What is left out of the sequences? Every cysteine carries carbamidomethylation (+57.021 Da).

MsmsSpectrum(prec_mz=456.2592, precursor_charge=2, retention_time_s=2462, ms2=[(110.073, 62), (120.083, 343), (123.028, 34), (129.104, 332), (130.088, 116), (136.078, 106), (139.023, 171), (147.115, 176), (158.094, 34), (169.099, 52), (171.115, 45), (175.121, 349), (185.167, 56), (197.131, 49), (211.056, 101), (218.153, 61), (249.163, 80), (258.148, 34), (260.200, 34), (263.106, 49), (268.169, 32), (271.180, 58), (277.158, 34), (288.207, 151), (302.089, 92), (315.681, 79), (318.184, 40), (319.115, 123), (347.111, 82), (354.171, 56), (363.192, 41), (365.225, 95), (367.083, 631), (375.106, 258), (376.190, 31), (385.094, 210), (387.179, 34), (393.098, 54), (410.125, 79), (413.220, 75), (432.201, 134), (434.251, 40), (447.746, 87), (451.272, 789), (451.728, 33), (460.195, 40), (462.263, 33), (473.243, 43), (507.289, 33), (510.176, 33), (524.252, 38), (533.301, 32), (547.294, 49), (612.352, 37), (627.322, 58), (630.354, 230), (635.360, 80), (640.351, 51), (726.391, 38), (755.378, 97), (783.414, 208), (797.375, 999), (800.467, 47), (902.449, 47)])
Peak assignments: F immonium (120.083); y1-H2O (129.104); y1-NH3 (130.088); y1 (147.115); b2-NH3 (169.099); y2 (218.153); b3-NH3 (268.169); y3 (365.225); p-NH3++ (447.746); b5 (547.294); y5 (627.322); y6 (726.391); y7 (783.414)
Proposed peptide: KGVFDFAK
Estimated probability: 0.99
Modified residues: none | Monoisotopic mass: 910.4913 Da | Error: +13.8 ppm | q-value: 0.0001

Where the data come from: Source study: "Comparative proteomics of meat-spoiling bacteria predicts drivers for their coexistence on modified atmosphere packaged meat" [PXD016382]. Recorded for this sample: material: bacterial cells; medium: meat simulation medium; time: exponential growth phase. For digestion, trypsin was used. Fragment spectra were generated by HCD and measured on Q Exactive HF-X.